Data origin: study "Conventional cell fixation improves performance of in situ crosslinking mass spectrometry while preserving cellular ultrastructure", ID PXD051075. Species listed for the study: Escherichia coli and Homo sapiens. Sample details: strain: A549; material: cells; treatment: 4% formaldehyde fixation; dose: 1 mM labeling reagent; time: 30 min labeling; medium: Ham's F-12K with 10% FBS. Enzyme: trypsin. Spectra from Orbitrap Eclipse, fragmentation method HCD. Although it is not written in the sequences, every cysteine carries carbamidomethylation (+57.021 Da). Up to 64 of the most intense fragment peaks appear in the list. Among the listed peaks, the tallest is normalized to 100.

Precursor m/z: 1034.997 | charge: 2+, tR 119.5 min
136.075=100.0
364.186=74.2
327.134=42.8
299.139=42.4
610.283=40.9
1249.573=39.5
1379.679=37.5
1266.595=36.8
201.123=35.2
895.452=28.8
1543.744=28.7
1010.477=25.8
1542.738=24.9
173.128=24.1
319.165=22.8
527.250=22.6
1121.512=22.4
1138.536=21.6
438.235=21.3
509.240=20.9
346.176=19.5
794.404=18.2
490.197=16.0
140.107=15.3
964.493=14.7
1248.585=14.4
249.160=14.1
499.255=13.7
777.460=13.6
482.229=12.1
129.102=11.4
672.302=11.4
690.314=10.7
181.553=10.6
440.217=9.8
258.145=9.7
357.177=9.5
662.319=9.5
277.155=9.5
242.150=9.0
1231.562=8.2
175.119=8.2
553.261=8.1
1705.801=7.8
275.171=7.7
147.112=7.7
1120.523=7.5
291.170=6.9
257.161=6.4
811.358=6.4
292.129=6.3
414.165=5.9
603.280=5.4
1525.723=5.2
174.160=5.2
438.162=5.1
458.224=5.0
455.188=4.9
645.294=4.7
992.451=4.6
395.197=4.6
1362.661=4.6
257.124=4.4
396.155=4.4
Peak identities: y1+ +K at 147.112, y2+ +Q at 275.171, y3+ +Y at 438.235, y4+ +D at 553.261, y5+ +G at 610.283, y6+ +K[Propionyl] at 794.404, y7+ +T at 895.452, y8+ +D at 1010.477, y9+ +Q at 1138.536, y10+ +Q at 1266.595, y11+ +I at 1379.679, y12+ +Y at 1542.738, y13+ +Y at 1705.801, b2+ +SL at 201.123, b3+ +Y at 364.186, b4+ +Y at 527.250, b5+ +Y at 690.314, y1-H2O+ at 129.102, y2-H2O+ at 257.161, y2-NH3+ at 258.145, y9-H2O+ at 1120.523, y9-NH3+ at 1121.512, y10-H2O+ at 1248.585, y10-NH3+ at 1249.573, y11-NH3+ at 1362.661, y12-NH3+ at 1525.723, b3-H2O+ at 346.176, b4-H2O+ at 509.240, b5-H2O+ at 672.302, a2+ at 173.128, a4+ at 499.255, a5+ at 662.319, internal IQ at 242.150, internal LY-CO at 249.160, internal QQ at 257.124, internal LY at 277.155, internal YQ at 292.129, internal YY-CO at 299.139, internal YY at 327.134, internal K[Propionyl]GD at 357.177, internal LYY at 440.217, internal DTK[Propionyl]G at 458.224, internal YYY at 490.197, internal LYYY at 603.280, Imm-Y at 136.075, y12+ iso1 at 1543.744
Plausible peptides: {"SLYYYIQQDTK[Propionyl]GDYQK": "fairly high, 90%"}
PTMs: propionylation on K11; Formula: C95H137N21O31; Monoisotopic mass: 2067.9789 Da; Intensity explained: 86%; Bonds covered: 14 of 15; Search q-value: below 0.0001; Precursor neutral mass: 2067.979 Da